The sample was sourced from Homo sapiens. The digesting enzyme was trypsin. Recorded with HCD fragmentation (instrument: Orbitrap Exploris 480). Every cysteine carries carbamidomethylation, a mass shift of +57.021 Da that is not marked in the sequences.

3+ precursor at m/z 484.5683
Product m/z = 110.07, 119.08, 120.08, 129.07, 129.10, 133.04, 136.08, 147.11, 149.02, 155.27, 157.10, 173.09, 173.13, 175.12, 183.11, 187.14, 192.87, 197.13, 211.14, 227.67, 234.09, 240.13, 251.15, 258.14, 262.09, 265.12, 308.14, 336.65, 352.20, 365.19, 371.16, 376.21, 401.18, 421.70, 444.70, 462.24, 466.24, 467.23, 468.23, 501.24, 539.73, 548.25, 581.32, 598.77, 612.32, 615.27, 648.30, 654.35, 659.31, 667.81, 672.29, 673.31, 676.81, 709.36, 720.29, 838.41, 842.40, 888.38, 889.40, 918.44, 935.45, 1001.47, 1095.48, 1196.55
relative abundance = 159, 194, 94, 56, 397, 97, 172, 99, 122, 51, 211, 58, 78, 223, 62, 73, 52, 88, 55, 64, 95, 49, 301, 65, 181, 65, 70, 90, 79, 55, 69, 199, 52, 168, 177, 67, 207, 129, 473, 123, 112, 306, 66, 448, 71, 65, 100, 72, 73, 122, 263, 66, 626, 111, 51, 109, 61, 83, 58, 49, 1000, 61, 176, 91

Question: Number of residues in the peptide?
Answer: Length: 12 residues.

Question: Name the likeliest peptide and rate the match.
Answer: VGVTCPEQDKYR
Match probability: 99%

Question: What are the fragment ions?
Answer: 175.12 is y1 +R; 709.36 is y5; 838.41 is y6 +E; 935.45 is y7 +P; 468.23 is y7 2+; 1095.48 is y8 +C; 548.25 is y8 2+; 598.77 is y9 2+ +T; 648.30 is y10 2+ +V; 676.81 is y11 2+ +G; 157.10 is b2 +VG; 918.44 is y7-NH3; 539.73 is y8-NH3 2+; 667.81 is y11-H2O 2+; 129.10 is a2; 240.13 is internal GVT-H2O; 258.14 is internal GVT; 262.09 is internal TC; 133.04 is imm. C(cam); 136.08 is imm. Y

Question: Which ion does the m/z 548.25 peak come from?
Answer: The ion at m/z 548.25 is y8 2+, corresponding to the last 8 residues (CPEQDKYR), charge 2+.

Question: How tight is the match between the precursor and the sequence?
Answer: The calculated m/z is 484.5698, so the error is -3.0 ppm.